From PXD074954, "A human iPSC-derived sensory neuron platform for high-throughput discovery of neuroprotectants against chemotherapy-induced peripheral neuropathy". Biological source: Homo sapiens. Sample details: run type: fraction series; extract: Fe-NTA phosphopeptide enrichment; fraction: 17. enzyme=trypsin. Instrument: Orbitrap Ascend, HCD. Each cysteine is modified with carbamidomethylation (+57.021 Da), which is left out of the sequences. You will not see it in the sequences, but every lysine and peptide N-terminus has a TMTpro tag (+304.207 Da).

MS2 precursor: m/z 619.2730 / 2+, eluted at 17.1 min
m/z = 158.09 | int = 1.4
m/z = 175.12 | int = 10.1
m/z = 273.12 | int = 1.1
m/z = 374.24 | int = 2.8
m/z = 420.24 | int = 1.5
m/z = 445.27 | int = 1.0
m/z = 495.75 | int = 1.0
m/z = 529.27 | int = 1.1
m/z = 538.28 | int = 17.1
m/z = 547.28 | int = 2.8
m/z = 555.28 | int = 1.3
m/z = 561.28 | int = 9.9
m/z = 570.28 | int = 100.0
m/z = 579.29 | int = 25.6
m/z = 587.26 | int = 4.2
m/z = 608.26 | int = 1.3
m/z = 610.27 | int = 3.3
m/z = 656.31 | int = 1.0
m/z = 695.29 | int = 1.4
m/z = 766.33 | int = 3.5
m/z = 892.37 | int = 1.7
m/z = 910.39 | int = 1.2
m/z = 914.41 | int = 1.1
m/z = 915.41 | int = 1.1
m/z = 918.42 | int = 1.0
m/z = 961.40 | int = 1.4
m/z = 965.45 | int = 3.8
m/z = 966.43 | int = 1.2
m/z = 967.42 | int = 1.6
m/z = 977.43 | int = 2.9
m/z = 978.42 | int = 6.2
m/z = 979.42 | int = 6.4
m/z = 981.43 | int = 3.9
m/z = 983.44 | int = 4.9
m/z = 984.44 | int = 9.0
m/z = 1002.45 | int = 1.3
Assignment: S[+79.9663]ASGSSSDR (very strong)
Modified residues: phosphorylation on S1
Formula: C38[13C]7H78N13[15N]2O23P
Precursor error: +0.5 ppm
Intensity explained: 53%
Cleavages seen: 4 of 8
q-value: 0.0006
Source protein: Serine/arginine repetitive matrix protein 2 (SRRM2, Q9UQ35)
Protein positions: 2079-2087
Organism: Homo sapiens
Precursor neutral mass: 1236.531 Da
Stretches of unproven order: G4-D8
Fragment annotation:
mz,ion
570.28,prec-H3PO4(2+)
175.12,y1
965.45,b8-H3PO4
766.33,y8
610.27,prec-H2O(2+)
158.09,y1-NH3
695.29,y7
608.26,y6
273.12,y2-NH3
445.27,b2-H3PO4